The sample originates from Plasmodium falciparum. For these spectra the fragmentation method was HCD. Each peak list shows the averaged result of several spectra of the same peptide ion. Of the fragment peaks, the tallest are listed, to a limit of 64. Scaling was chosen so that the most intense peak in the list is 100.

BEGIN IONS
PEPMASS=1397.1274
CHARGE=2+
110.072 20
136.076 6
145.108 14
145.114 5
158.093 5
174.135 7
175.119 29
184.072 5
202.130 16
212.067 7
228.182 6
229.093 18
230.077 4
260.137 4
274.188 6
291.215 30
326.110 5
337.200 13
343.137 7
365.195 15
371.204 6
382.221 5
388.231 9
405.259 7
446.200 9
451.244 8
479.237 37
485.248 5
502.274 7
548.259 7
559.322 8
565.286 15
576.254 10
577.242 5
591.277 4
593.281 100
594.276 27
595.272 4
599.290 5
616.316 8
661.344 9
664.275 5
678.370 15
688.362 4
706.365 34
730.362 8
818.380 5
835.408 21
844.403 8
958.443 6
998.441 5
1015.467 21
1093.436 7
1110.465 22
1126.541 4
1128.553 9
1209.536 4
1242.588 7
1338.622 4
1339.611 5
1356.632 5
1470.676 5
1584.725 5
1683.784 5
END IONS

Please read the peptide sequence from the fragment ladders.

A neutral mass of 2792.240 Da follows from the precursor at m/z 1397.1274 with charge 2+.

y ions read from the C-terminal end; the starting point is water plus a proton (19.018):
y1 175.119: +156.101 = R
y2 274.188: +99.069 = V
y3 388.231: +114.043 = N
y4 502.274: +114.043 = N
y5 616.316: +114.042 = N
y6 730.362: +114.046 = N
y7 844.403: +114.041 = N
y8 958.443: +114.040 = N
y9 1015.467: +57.024 = G
y10 1128.553: +113.086 = L/I
y11 1242.588: +114.035 = N
y12 1356.632: +114.044 = N
y13 1470.676: +114.044 = N
y14 1584.725: +114.049 = N
y15 1683.784: +99.059 = V
Step from the last y ion to MH+: 1109.46 = residues left unassigned

b series from the N-terminal end, starting value H+ (1.007):
b1 202.130: +201.123 = G with the terminal +144.10
b2 365.195: +163.065 = Y
b3 479.237: +114.042 = N
b4 593.281: +114.044 = N
b5 706.365: +113.084 = L/I
b6 835.408: +129.043 = E
b? 1110.465: +275.057 = residues left unassigned
b? 1209.536: +99.071 = V

Together the steps give [iTRAQ4plex]-GYNNLE{275.057}VNNNNLGNNNNNNVR, with each open stretch written as its mass. Mass does not tell L from I, so L stands for either.

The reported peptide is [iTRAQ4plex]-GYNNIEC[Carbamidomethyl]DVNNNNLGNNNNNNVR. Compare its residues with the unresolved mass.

275.057 Da is C[Carbamidomethyl]D, whose residues add up to 275.058.
The whole peptide comes to 2792.240 Da, against 2792.240 measured.

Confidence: firm
Peaks accounted for:
- y(1), 175.119
- y(2), 274.188
- y(3), 388.231
- y(4), 502.274
- y(5), 616.316
- y(6), 730.362
- y(7), 844.403
- y(8), 958.443
- y(9), 1015.467
- y(10), 1128.553
- y(11), 1242.588
- y(12), 1356.632
- y(13), 1470.676
- y(14), 1584.725
- y(15), 1683.784
- b(1), 202.130
- b(2), 365.195
- b(3), 479.237
- b(4), 593.281
- b(5), 706.365
- b(6), 835.408
- b(8), 1110.465
- b(9), 1209.536
- y(1)-NH3, 158.093
- y(3)-NH3, 371.204
- y(4)-NH3, 485.248
- y(5)-NH3, 599.290
- y(9)-NH3, 998.441
- y(12)-NH3, 1339.611
- b(4)-NH3, 576.254
- b(6)-NH3, 818.380
- b(8)-NH3, 1093.436
- a(1), 174.135
- a(2), 337.200
- a(3), 451.244
- a(4), 565.286
- a(5), 678.370
- int NN, 229.093
- int NNN, 343.137
- immonium Y, 136.076
- whole tag, 145.108
- b(4) M+1, 594.276
- b(4) M+2, 595.272